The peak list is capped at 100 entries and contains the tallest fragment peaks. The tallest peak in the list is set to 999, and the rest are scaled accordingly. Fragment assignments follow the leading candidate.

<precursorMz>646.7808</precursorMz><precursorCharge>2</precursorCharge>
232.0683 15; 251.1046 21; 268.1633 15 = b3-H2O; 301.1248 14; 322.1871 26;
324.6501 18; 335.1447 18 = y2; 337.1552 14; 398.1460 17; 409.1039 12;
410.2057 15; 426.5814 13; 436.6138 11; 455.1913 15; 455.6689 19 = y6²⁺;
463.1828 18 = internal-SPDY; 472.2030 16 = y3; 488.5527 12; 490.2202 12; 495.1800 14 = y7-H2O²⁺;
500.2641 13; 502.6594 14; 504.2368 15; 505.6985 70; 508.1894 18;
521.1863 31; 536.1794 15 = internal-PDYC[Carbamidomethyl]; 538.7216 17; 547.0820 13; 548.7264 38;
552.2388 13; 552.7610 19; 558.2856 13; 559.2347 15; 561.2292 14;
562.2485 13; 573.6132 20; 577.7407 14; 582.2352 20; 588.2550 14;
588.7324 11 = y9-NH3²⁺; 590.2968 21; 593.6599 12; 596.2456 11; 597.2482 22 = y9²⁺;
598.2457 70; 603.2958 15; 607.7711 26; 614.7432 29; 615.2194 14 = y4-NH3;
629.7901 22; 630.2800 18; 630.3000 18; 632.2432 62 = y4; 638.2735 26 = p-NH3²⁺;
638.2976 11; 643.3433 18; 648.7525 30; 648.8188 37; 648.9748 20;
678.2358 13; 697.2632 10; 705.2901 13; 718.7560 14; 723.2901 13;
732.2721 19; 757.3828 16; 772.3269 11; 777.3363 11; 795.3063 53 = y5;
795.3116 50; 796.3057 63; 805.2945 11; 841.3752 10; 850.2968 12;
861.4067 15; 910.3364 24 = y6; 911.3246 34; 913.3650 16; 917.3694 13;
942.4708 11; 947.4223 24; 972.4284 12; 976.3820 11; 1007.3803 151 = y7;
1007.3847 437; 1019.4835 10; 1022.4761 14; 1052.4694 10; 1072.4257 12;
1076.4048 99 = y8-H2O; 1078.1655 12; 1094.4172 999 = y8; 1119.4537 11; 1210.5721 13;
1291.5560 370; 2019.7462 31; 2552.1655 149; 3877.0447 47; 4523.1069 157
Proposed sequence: VVSPDYC[Carbamidomethyl]HC[Carbamidomethyl]R [0.99]
Mods: carbamidomethylation on C7 and carbamidomethylation on C9; Chemical formula: C53H81N17O17S2; Theoretical neutral mass: 1291.5438 Da; Error: +2.5 ppm; Neutral mass: 1291.547 Da

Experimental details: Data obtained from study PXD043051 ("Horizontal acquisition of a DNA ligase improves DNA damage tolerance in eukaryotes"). The sample was obtained from Adineta vaga. Recorded for this sample: material: whole animal soluble protein extract. The enzyme used for digestion was trypsin. Acquisition instrument: timsTOF Pro.